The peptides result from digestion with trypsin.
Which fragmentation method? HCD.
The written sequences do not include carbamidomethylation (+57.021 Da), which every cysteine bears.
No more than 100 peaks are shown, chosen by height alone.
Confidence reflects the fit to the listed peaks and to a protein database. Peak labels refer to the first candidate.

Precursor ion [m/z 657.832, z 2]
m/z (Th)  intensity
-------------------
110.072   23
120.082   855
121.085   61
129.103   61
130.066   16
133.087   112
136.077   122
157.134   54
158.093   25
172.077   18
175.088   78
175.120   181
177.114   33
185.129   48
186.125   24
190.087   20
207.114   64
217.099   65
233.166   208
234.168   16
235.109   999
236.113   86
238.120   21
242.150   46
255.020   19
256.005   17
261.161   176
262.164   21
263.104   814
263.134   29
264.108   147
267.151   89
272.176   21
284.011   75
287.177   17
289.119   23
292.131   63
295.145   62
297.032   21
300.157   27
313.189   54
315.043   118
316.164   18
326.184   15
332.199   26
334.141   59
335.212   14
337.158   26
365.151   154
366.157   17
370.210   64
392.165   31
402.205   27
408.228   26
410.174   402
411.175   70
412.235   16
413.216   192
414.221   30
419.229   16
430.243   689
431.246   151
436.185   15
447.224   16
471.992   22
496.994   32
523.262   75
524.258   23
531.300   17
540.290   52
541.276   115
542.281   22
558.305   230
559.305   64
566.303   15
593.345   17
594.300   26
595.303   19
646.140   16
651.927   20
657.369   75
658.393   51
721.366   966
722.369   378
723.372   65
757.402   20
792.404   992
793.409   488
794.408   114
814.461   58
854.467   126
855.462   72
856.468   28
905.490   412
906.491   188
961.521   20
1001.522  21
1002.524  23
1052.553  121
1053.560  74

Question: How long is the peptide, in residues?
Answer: 11 amino acid residues.

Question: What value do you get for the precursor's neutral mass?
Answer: Computed: 1313.649 Da. Method: (m/z − 1.00728) × 2.

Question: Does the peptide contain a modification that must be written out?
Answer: The answer is no.

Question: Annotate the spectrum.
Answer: y1 = 175.120; y4 = 430.243; y5 = 558.305; y6 = 721.366; y7 = 792.404; y8 = 905.490; y9 = 1052.553; b2 = 263.104; b3 = 410.174; b4 = 523.262; b5 = 594.300; y1-NH3 = 158.093; y3-NH3 = 316.164; y4-H2O = 412.235; y4-NH3 = 413.216; y5-H2O = 540.290; y5-NH3 = 541.276; b3-H2O = 392.165; a2 = 235.109; a5 = 566.303; int(LA-CO) = 157.134; int(LA) = 185.129; int(FL-CO) = 233.166; int(FL) = 261.161; int(FF-CO) = 267.151; int(YQ) = 292.131; int(FF) = 295.145; int(FLA) = 332.199; int(FFL) = 408.228; imm F = 120.082; imm Y = 136.077; imm F isotope = 121.085; int(FL-CO) isotope = 234.168; a2 isotope = 236.113; int(FL) isotope = 262.164; b2 isotope = 264.108; b3 isotope = 411.175; y4-NH3 isotope = 414.221; y4 isotope = 431.246; y5-NH3 isotope = 542.281; y5 isotope = 559.305; b5 isotope = 595.303; y6 isotope = 722.369; y6 2nd isotope = 723.372; y7 isotope = 793.409; y7 2nd isotope = 794.408; y8 isotope = 906.491; y9 isotope = 1053.560

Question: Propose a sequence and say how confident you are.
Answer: DFFLAYQPSAR, 99%

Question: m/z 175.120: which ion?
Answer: At m/z 175.120: y1, corresponding to the last residue (R), charge 1+.

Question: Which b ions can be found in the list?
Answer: b2, b3, b4 and b5.

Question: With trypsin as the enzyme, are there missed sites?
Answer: It has none.

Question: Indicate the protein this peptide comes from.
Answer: Calpain-8 (CAPN8, A6NHC0), residues 453 to 463.